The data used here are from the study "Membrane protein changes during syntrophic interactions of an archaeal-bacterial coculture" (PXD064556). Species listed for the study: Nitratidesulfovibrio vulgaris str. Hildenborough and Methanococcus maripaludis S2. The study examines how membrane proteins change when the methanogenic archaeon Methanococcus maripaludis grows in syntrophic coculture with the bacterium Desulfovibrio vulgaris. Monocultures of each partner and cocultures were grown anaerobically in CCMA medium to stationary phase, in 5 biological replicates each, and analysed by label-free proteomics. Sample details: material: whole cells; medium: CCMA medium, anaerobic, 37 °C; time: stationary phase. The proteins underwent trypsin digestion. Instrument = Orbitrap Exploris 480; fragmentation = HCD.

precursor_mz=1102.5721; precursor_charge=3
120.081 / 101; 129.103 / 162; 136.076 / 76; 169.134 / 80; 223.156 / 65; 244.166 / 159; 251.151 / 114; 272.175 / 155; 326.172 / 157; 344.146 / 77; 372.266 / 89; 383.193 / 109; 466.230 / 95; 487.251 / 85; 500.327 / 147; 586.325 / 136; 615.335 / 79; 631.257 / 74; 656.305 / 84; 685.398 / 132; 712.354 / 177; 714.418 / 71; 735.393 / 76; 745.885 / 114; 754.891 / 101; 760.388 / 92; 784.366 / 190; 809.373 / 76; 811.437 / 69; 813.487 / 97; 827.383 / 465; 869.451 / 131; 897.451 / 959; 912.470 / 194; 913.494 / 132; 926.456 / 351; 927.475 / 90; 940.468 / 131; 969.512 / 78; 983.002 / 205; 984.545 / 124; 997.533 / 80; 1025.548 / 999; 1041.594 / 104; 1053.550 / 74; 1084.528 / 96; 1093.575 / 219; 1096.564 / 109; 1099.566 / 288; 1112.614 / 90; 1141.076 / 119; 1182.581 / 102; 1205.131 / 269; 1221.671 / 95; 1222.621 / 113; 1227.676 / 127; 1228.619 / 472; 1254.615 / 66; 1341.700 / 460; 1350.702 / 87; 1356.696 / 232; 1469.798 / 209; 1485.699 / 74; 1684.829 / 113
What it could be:
- KHLFEEAGIPVEGTLDDIIEDADIVVDGAPK | 90%
- KHLFEEAGIPVEGTLEDVIEDADIVVDGAPK | 5%
The evidence is split between these peptides.
Chemical formula: C147H233N35O51; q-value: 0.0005; Source protein: Glyceraldehyde-3-phosphate dehydrogenase (gap, Q6M0E6); Organism: Methanococcus maripaludis; Residues the ladder does not order: K1-G8, P10-V11, G13-T14, D27-A29, P30-K31
Identified fragments, taking the likeliest candidate: 120.081 imm F, 129.103 y_1-H2O, 223.156 internal HL-CO, 244.166 y_2, 251.151 internal HL, 326.172 internal PVE, 344.146 internal LDD, 383.193 internal PVEG, 487.251 y_5, 586.325 y_6, 685.398 y_7, 745.885 b_14-H2O++, 754.891 b_14++, 811.437 b_15++, 912.470 b_8, 913.494 y_9, 926.456 b_17++, 983.002 b_18++, 984.545 y_10, 1025.548 b_9, 1096.564 precursor-H2O+++, 1099.566 y_11, 1141.076 y_22++, 1221.671 b_11, 1228.619 y_12, 1254.615 b_23++, 1341.700 y_13, 1350.702 b_12, 1684.829 y_16